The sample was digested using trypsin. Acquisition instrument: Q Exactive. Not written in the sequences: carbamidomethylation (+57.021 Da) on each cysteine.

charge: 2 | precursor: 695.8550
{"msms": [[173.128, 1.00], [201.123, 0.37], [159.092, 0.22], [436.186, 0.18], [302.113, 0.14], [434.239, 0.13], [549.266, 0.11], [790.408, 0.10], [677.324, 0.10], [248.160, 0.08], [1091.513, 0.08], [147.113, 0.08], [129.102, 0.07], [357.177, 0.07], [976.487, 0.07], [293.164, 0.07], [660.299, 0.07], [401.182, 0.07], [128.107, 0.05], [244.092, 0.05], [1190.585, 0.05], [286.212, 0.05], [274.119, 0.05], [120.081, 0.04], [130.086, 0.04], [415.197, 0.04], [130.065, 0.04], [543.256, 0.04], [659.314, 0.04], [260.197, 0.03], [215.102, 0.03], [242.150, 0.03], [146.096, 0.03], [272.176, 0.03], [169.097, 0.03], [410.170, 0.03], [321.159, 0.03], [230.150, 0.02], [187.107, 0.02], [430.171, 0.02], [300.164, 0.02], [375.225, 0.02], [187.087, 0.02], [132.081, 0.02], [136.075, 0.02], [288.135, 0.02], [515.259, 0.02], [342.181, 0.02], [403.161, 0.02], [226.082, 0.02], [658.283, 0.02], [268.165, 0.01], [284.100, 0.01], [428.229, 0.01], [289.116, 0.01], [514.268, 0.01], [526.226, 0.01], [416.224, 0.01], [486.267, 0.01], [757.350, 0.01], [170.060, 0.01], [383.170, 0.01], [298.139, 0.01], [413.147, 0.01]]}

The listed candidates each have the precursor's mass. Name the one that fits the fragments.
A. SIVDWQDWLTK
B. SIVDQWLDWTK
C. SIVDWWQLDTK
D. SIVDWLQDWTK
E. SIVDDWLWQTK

Final answer: D, SIVDWLQDWTK. Number of matched b and y ions: 7 for A, 8 for B, 7 for C, 10 for D and 6 for E.

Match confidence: very high
Assignments: 147.113 = y1, 248.160 = y2, 434.239 = y3, 549.266 = y4, 677.324 = y5, 790.408 = y6, 976.487 = y7, 1091.513 = y8, 1190.585 = y9, 201.123 = b2, 129.102 = y1-H2O, 130.086 = y1-NH3, 230.150 = y2-H2O, 416.224 = y3-H2O, 659.314 = y5-H2O, 660.299 = y5-NH3, 173.128 = a2, 187.107 = int. VD-CO, 215.102 = int. VD, 242.150 = int. LQ, 244.092 = int. QD, 274.119 = int. DW-CO, 288.135 = int. WT, 302.113 = int. DW, 357.177 = int. LQD, 401.182 = int. VDW, 403.161 = int. DWT, 415.197 = int. DWL, 428.229 = int. WLQ, 430.171 = int. QDW, 514.268 = int. IVDW, 543.256 = int. DWLQ, 159.092 = immonium W